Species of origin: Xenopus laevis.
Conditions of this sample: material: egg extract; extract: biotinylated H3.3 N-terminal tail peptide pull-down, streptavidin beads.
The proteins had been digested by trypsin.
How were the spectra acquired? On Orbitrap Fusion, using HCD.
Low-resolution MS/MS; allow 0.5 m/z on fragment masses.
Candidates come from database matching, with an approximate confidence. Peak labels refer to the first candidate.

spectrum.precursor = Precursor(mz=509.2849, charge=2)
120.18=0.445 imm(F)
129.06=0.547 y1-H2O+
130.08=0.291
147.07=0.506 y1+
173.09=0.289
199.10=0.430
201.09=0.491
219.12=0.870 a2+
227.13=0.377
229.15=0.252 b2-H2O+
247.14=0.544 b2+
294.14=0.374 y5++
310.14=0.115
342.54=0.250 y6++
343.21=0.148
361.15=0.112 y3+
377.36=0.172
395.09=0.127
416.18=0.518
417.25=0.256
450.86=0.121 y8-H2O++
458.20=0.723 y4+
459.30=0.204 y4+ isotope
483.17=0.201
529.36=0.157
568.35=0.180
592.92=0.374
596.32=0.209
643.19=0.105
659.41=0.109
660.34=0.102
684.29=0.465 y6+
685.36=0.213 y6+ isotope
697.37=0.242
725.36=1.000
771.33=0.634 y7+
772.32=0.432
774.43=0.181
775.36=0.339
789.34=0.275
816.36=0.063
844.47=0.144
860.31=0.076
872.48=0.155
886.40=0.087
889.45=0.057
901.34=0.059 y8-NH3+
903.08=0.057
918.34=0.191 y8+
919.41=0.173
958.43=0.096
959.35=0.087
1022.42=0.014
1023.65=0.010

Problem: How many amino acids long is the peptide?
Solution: 9 residues in total.

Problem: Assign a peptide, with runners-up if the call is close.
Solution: VFSPEPLTK, 99%